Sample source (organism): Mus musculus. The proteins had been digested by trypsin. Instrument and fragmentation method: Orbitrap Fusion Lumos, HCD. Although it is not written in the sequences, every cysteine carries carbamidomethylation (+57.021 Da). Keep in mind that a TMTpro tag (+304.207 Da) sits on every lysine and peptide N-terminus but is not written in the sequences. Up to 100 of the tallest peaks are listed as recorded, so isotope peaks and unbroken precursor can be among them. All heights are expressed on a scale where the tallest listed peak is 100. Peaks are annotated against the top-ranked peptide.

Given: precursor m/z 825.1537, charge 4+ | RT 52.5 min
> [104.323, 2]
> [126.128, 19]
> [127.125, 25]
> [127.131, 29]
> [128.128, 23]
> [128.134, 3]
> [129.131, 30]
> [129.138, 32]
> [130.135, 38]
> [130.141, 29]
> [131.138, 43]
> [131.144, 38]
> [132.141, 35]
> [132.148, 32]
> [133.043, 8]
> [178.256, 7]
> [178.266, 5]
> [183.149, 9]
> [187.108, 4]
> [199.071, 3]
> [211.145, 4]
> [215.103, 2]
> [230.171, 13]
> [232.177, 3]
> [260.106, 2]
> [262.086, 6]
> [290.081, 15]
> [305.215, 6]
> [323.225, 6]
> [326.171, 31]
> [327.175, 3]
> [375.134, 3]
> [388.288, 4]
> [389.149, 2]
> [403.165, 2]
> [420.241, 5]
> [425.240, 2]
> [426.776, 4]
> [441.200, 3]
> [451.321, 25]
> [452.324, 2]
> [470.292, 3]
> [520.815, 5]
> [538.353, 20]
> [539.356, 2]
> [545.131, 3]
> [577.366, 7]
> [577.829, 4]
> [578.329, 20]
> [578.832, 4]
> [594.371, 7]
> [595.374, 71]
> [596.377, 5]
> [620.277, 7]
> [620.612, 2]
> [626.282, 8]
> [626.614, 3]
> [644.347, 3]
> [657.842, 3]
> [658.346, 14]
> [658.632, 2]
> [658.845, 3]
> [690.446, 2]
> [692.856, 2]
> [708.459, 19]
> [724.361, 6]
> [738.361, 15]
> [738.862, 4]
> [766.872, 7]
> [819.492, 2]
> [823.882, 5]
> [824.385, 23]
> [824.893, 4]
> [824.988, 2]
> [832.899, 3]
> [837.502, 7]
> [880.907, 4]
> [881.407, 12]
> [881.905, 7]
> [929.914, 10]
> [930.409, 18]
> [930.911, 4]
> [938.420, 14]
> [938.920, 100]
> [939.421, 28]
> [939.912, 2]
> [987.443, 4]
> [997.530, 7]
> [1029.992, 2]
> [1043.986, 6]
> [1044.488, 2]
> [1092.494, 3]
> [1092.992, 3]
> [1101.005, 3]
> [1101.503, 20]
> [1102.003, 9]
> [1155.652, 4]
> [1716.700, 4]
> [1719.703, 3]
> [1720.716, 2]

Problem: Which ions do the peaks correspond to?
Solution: 126.128 reporter ion, 127.125 reporter ion, 127.131 reporter ion, 128.128 reporter ion, 128.134 reporter ion, 129.131 reporter ion, 129.138 reporter ion, 130.135 reporter ion, 130.141 reporter ion, 131.138 reporter ion, 131.144 reporter ion, 132.141 reporter ion, 132.148 reporter ion, 133.043 imm(C(cam)), 183.149 PI-CO internal, 187.108 DV-CO internal, 211.145 PI internal, 215.103 DV internal, 260.106 VC internal, 262.086 CE-CO internal, 290.081 CE internal, 305.215 whole tag, 326.171 DPI internal, 327.175 DPI internal isotope, 375.134 DVC internal, 389.149 VCE internal, 403.165 CEI internal, 420.241 b1, 425.240 PIDV internal, 426.776 b2++, 441.200 DPID internal, 451.321 y1, 452.324 y1 isotope, 470.292 b3++, 520.815 b4++, 538.353 y2, 539.356 y2 isotope, 577.366 y3-H2O, 578.329 b5++, 578.832 b5++ isotope, 595.374 y3, 596.377 y3 isotope, 658.346 b6++, 658.845 b6++ isotope, 690.446 y4-H2O, 708.459 y4, 738.361 b7++, 738.862 b7++ isotope, 766.872 b8++, 819.492 y5-H2O, 837.502 y5, 881.407 b10++, 881.905 b10++ isotope, 929.914 b11-H2O++, 930.409 b11-NH3++, 930.911 b11-NH3++ isotope, 938.920 b11++, 939.421 b11++ isotope, 987.443 b12++, 997.530 y6, 1043.986 b13++, 1044.488 b13++ isotope, 1092.494 b14-H2O++, 1092.992 b14-H2O++ isotope, 1101.503 b14++, 1102.003 b14++ isotope, 1155.652 b5

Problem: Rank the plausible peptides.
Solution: DKSTDCCGDNDPIDVCEIGSK
Certainty: confident
Other possibilities: none found

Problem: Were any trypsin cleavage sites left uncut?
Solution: 1 skipped, after K2.

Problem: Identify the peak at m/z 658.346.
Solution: What appears at m/z 658.346 is b6++, namely the first 6 residues (DKSTDC), charge 2+.

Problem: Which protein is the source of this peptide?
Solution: Inorganic pyrophosphatase 2, mitochondrial (Ppa2, Q91VM9), residues 151 to 171.